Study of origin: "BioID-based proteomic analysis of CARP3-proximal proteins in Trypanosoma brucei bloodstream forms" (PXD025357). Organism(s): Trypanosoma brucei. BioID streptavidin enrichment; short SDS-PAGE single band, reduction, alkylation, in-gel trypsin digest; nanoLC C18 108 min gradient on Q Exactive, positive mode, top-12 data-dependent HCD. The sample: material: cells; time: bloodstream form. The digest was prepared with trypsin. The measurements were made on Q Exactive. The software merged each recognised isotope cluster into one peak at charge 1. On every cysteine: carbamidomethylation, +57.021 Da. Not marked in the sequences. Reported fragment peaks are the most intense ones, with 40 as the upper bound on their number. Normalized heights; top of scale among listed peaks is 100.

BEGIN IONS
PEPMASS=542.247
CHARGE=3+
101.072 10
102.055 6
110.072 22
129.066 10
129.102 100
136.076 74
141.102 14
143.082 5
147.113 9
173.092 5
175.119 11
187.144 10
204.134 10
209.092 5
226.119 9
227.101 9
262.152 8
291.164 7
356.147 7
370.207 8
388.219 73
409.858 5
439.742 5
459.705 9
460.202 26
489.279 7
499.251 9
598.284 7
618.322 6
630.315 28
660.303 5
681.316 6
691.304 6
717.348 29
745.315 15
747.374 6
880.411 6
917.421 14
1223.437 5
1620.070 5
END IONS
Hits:
1. KNPEEM(+15.99)YSNQPSGK	near certain, 99%
Theoretical neutral mass: 1623.7199 Da | Explained intensity: 68% | Backbone bonds with an ion: 8 of 13 | Neutral mass: 1623.719 Da | Order not fixed by the main ion series: K1-E5, N9-Q10
Peak annotations: {"101.072": "imm. Q", "102.055": "imm. E", "129.102": "y1-H2O", "136.076": "imm. Y", "147.113": "y1", "204.134": "y2", "209.092": "internal PE-H2O", "226.119": "b2-NH3", "227.101": "internal PE", "291.164": "y3", "370.207": "y4-H2O", "388.219": "y4", "499.251": "y5-NH3", "598.284": "b5", "630.315": "y6", "681.316": "b6-CH4SO", "717.348": "y7", "745.315": "b6", "880.411": "y8"}